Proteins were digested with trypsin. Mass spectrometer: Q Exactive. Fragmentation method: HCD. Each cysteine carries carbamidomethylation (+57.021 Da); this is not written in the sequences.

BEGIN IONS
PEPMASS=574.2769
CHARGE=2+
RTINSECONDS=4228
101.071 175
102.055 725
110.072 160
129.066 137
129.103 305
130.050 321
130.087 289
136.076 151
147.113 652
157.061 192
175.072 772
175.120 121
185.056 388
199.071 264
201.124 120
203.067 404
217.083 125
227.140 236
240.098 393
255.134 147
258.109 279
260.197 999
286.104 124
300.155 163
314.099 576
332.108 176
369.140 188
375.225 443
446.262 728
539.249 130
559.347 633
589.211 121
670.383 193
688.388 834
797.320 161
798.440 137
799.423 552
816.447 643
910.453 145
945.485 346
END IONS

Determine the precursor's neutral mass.
1146.539 Da, calculated as (m/z − 1.00728) × 2.

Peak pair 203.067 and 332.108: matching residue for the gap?
Difference 129.041, in line with glutamate (E) (residue mass 129.043).

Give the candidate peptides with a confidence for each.
DSEQELADIK (confident, 99%)

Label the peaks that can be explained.
260.197 (y2), 688.388 (y6), 175.072 (a2), 446.262 (y4), 102.055 (immonium E), 147.113 (y1), 816.447 (y7), 559.347 (y5), 314.099 (b3-18), 799.423 (y7-17), 375.225 (y3), 203.067 (b2), 240.098 (internal EQ-18), 185.056 (b2-18), 945.485 (y8), 129.103 (y1-18), 130.087 (y1-17), 258.109 (internal EQ), 199.071 (internal SE-18), 670.383 (y6-18), 332.108 (b3), 101.071 (immonium Q), 300.155 (internal LAD), 798.440 (y7-18), 217.083 (internal SE), 589.211 (b5)

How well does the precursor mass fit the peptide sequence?
The computed m/z is 574.2775; the error is therefore -1.0 ppm.

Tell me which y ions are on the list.
y1, y2, y3, y4, y5, y6, y7 and y8.

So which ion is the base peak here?
m/z 260.197, ion y2, the last 2 residues (IK), charge 1+.